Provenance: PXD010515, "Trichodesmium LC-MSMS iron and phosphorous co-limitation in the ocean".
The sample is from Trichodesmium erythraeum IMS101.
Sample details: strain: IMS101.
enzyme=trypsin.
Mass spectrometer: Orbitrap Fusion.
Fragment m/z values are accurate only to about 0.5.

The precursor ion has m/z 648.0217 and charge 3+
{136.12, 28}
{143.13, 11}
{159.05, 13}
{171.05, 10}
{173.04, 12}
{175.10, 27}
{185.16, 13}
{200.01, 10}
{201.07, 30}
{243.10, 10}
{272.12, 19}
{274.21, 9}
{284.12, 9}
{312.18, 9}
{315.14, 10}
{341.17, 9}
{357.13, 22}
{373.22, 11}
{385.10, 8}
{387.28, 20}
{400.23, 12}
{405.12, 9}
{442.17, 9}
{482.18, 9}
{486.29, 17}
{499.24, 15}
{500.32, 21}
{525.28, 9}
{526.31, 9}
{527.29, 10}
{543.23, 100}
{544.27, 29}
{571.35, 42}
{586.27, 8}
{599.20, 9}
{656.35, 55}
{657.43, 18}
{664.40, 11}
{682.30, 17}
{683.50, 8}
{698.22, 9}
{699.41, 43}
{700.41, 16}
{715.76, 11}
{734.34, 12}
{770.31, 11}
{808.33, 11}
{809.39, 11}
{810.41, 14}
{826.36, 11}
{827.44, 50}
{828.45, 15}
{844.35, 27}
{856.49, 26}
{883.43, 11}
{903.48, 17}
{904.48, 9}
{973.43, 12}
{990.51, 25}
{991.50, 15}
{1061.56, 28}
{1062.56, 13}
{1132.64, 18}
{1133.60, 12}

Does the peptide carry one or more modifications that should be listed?
No.

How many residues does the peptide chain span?
18 residues.

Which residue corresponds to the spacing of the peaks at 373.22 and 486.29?
It works out to 113.07, which fits leucine or isoleucine (L/I) (residue mass 113.08).

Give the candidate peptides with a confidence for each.
1) LQDLSTGEIESILGLTPR (99%)

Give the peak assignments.
175.10 (y1), 272.12 (y2), 357.13 (b3), 373.22 (y3), 486.29 (y4), 525.28 (y5-18), 543.23 (y5), 544.27 (y5 M+1), 656.35 (y6), 657.43 (y6 M+1), 826.36 (b8-18), 844.35 (b8), 856.49 (y8)